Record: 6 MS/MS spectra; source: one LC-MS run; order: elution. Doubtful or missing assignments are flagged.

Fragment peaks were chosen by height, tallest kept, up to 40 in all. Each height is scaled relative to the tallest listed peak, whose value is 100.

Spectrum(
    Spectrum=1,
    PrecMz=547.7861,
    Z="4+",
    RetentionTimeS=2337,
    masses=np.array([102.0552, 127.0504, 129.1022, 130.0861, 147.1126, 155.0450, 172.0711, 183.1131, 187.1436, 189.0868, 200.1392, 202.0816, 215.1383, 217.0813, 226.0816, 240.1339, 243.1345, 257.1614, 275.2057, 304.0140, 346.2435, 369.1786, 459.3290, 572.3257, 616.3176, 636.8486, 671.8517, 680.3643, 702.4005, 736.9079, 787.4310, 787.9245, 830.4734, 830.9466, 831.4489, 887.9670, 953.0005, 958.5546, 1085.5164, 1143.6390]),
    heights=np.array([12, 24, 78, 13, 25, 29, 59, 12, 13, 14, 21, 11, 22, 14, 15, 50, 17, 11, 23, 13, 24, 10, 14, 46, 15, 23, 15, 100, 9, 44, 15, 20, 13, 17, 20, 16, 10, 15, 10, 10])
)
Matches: no confident match

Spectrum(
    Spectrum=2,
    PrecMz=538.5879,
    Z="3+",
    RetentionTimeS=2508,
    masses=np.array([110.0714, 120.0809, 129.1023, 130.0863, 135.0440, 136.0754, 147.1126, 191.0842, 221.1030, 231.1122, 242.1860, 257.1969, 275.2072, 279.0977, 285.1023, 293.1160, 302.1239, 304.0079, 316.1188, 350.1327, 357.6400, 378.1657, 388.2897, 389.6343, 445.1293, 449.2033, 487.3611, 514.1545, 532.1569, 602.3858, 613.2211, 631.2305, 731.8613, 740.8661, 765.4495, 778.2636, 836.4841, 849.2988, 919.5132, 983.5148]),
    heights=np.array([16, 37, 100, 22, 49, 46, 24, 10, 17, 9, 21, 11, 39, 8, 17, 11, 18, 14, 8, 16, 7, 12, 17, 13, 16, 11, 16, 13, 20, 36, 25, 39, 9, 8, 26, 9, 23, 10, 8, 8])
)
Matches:
- M[+15.9949]HC[+57.0215]SVM[+15.9949]AYDVIKK [99%]
Peak labels: 147.1126 y1; 275.2072 y2; 388.2897 y3; 487.3611 y4; 602.3858 y5; 765.4495 y6; 836.4841 y7; 983.5148 y8; 285.1023 b2; 445.1293 b3; 532.1569 b4; 631.2305 b5; 316.1188 b5++; 778.2636 b6; 389.6343 b6++; 849.2988 b7; 129.1023 y1-H2O; 130.0863 y1-NH3; 257.1969 y2-H2O; 221.1030 b2-CH4SO; 514.1545 b4-H2O; 613.2211 b5-H2O; 242.1860 internal IK; 279.0977 internal YD; 350.1327 internal AYD; 378.1657 internal YDV; 449.2033 internal AYDV; 110.0714 imm. H; 136.0754 imm. Y

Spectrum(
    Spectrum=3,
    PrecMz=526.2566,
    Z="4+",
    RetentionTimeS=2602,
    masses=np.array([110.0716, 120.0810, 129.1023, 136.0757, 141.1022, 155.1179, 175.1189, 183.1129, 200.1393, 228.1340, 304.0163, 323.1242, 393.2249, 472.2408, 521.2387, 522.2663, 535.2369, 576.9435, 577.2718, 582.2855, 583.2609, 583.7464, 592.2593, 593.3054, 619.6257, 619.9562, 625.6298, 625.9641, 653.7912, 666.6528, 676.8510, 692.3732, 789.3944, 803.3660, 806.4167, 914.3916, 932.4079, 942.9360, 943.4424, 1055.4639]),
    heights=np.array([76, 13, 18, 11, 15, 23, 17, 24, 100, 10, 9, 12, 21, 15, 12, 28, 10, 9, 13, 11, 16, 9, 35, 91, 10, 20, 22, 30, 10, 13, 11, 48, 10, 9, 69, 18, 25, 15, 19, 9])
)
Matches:
- NIEQNRESSTHNVAEFAR [99%]
Peak labels: 175.1189 y1; 393.2249 y3; 522.2663 y4; 593.3054 y5; 692.3732 y6; 806.4167 y7; 472.2408 y8++; 625.6298 y16+++; 228.1340 b2; 619.6257 b16+++; 789.3944 y7-NH3; 521.2387 b9-NH3++; 200.1393 a2; 110.0716 imm. H; 120.0810 imm. F; 619.9562 b16+++ isotope; 625.9641 y16+++ isotope

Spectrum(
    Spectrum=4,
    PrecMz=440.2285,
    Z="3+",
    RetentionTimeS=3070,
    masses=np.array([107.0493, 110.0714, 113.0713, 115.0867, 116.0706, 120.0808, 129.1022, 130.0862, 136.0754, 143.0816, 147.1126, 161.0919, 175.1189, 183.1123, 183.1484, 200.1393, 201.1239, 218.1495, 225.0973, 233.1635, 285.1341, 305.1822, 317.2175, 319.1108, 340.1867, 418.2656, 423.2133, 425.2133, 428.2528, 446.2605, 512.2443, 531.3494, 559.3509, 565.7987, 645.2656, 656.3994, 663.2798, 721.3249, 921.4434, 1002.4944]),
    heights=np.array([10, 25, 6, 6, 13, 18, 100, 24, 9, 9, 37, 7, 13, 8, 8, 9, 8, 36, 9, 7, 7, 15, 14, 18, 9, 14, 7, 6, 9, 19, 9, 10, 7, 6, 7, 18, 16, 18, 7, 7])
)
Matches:
- LGMTQEALQEAK [60%]
Peak labels: 147.1126 y1; 218.1495 y2; 129.1022 y1-H2O; 130.0862 y1-NH3; 200.1393 y2-H2O; 201.1239 y2-NH3

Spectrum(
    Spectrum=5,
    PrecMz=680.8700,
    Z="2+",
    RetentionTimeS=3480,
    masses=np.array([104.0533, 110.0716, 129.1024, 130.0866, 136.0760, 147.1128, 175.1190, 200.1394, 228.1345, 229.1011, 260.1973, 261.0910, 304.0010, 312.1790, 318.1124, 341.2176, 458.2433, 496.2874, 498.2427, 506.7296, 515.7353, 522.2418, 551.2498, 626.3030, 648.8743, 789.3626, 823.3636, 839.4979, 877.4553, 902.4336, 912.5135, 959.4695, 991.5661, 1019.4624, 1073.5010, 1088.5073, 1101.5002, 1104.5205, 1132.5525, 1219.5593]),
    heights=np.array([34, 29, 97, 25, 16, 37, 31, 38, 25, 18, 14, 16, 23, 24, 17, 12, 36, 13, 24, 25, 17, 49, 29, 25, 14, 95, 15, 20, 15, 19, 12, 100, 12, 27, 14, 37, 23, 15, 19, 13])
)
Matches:
- KANAVLLEPM[+15.9949]MK [50%]
- KANAVLLEPMM[+15.9949]K [35%]
Peak labels under the best match: 147.1128 y1; 522.2418 y4; 877.4553 y7; 200.1394 b2; 839.4979 b8; 129.1024 y1-H2O; 130.0866 y1-NH3; 458.2433 y4-CH4SO; 648.8743 precursor-CH4SO++; 104.0533 imm. M

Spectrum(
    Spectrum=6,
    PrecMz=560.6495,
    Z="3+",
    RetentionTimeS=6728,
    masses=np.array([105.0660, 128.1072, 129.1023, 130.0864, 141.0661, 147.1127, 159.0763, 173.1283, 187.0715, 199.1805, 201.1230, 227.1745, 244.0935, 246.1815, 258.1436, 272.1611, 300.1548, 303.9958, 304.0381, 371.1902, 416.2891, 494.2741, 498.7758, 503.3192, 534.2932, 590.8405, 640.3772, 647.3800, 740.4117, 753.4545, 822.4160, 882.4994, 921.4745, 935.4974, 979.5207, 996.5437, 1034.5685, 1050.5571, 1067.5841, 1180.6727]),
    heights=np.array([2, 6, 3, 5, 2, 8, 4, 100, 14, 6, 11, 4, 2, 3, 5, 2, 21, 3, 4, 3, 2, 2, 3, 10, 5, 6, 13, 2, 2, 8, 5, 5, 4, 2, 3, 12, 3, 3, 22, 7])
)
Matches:
- SIGELLANELHSGLVK [99%]
Peak labels: 147.1127 y1; 246.1815 y2; 416.2891 y4; 503.3192 y5; 640.3772 y6; 753.4545 y7; 882.4994 y8; 996.5437 y9; 498.7758 y9++; 1067.5841 y10; 534.2932 y10++; 1180.6727 y11; 590.8405 y11++; 647.3800 y12++; 740.4117 y14++; 201.1230 b2; 258.1436 b3; 129.1023 y1-H2O; 130.0864 y1-NH3; 979.5207 y9-NH3; 1050.5571 y10-NH3; 173.1283 a2; 159.0763 internal GE-CO; 187.0715 internal GE; 199.1805 internal LL-CO; 227.1745 internal LL; 244.0935 internal NE; 300.1548 internal IGE

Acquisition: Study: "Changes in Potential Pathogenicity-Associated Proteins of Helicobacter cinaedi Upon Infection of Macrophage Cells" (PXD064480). The sample originates from Helicobacter cinaedi CCUG 18818 = ATCC BAA-847. Proteome of Helicobacter cinaedi strain BAA-847 was profiled under standard culture conditions and after 24 h infection of M1-type macrophages derived from donor blood, to find proteins linked to pathogenicity and foam cell formation. Conditions of this sample: strain: ATCC BAA-847. Enzyme: trypsin. Instrument of acquisition: Q Exactive HF.